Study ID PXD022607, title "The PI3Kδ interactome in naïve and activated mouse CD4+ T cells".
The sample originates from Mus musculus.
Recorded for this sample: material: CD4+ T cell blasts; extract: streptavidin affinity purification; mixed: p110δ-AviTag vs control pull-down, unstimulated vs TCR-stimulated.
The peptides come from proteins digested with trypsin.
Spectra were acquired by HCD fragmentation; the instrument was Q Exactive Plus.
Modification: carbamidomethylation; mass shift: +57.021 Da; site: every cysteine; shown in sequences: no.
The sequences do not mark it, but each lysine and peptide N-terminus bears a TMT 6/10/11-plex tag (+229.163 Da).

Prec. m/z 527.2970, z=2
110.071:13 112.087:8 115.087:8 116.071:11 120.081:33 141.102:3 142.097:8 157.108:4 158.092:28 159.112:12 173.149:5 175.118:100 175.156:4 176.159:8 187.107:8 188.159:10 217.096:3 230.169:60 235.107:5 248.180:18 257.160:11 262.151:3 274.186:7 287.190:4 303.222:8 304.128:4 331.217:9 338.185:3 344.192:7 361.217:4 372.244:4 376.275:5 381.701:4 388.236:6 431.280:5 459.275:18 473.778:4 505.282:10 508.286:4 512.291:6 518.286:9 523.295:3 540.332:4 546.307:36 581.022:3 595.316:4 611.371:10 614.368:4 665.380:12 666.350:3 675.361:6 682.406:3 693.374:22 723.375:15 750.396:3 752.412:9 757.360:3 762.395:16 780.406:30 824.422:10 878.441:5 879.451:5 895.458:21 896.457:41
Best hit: TGASFSVR (99%)
Molecular formula: C43[13C]4H77N12[15N]O14 | Calculated monoisotopic mass: 1052.5817 Da | Precursor error: -2.2 ppm | Source protein: Acyl-coenzyme A thioesterase 8 (Acot8, P58137) | Order not shown by the fragments: none
Explained peaks: 112.087 is imm. R-NH3, 120.081 is imm. F, 157.108 is y1-H2O, 158.092 is y1-NH3, 159.112 is SV-CO internal, 175.118 is y1, 187.107 is SV internal, 217.096 is SF-H2O internal, 230.169 is whole tag, 235.107 is SF internal, 257.160 is y2-NH3, 274.186 is y2, 303.222 is a1, 331.217 is b1, 344.192 is y3-NH3, 361.217 is y3, 388.236 is b2, 431.280 is a3, 459.275 is b3, 508.286 is y4, 518.286 is prec-H2O++, 546.307 is b4, 595.316 is y5, 665.380 is a5, 666.350 is y6, 675.361 is b5-H2O, 693.374 is b5, 723.375 is y7, 752.412 is a6, 762.395 is b6-H2O, 780.406 is b6